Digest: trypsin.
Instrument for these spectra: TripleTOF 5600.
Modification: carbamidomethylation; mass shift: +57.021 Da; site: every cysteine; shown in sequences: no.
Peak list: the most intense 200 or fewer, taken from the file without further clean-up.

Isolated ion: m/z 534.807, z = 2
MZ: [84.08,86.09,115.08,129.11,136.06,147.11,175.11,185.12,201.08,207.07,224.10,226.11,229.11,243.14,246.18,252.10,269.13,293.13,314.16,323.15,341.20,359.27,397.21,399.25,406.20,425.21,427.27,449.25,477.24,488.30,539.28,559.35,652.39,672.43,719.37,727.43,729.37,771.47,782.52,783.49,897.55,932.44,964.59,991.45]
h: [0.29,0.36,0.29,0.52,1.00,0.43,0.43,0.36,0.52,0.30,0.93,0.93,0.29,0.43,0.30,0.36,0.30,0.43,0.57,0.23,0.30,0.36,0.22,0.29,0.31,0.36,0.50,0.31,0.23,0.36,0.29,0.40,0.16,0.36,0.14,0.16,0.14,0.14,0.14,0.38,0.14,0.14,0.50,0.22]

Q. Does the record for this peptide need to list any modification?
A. No reportable modification.

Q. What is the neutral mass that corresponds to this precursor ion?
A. With 1.00728 as the proton mass, (m/z − 1.00728) × 2 = 1067.599 Da.

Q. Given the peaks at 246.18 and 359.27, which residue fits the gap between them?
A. With a residue mass of 113.08, leucine or isoleucine (L/I) matches the gap of 113.09.

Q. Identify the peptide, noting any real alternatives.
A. {"NGPQLAELVK": 0.99}

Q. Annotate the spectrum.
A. 246.18 [y2], 359.27 [y3], 559.35 [y5], 672.43 [y6], 897.55 [y8], 269.13 [b3], 252.10 [b3-17], 84.08 [imm. K-17]

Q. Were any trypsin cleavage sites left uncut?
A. Zero missed sites.